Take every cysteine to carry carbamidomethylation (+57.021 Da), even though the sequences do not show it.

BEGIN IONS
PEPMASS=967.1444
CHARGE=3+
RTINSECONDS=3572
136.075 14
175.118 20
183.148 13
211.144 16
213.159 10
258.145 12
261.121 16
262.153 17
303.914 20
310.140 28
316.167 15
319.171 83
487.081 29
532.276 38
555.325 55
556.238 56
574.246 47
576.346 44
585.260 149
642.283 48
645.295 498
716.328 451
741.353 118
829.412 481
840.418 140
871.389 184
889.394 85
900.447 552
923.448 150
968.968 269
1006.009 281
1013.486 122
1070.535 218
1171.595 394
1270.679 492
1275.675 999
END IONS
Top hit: DGSLGGSPFAPPDFQGVVTGLALAPNDGSR
Conf.: 90%
Modified residues: none
Calculated mass: 2898.4148 Da
Precursor error: -1.2 ppm
Protein match: Alpha-1,6-glucosidases pullulanase-type C-terminal domain-containing protein (PPAR00522_LOCUS4081, A0A7S0UVW4)
Location: 77-106
Observed mass: 2898.411 Da
Stretches of unproven order: D1-S7, P8-A10, P11-V17, G20-L21, P25-D27
Peak annotations:
175.118 y1
258.145 internal GSL
262.153 y2
310.140 internal PPD
319.171 y3
556.238 b7-H2O
574.246 b7
585.260 internal PPDFQ
642.283 internal PPDFQG
645.295 y6
716.328 y7
829.412 y8
871.389 b10-H2O
889.394 b10
900.447 y9
1006.009 y20²⁺
1070.535 y11
1171.595 y12
1270.679 y13

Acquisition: The material is from Polytomella sp. SAG 198.80. Total cell proteins stacked in 12% SDS-PAGE, in-gel trypsin digestion; nanoLC-MS/MS on Ultimate 3000 RSLCnano with C18 column (80 min gradient) and Q Exactive HF; label-free MS1 quantification. Sample details: strain: SAG 198.80; material: cells; medium: HAP medium with acetate (1 gC/L); time: exponential growth phase. The digesting enzyme was trypsin. What were the spectra measured on? Q Exactive HF.